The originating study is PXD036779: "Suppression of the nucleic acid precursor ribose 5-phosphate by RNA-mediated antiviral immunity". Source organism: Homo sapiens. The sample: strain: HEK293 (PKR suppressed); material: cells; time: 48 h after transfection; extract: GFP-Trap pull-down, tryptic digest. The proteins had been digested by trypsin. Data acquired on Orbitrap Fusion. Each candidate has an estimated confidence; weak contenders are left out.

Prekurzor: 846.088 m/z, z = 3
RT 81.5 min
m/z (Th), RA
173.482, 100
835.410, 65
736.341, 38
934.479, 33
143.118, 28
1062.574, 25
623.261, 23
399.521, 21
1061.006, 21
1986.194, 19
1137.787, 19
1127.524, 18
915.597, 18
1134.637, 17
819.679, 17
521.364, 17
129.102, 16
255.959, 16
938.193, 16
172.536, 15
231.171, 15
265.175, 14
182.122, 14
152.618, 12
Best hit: GLLDQNGFTADDINKVVLC[Carbamidomethyl]GGSSR, probability 60%
Neutral mass: 2535.242 Da
Annotated peaks:
a2: 143.118
y6: 623.261
y7: 736.341
y8: 835.410
y9: 934.479
y20-NH3^2: 1061.006
y10: 1062.574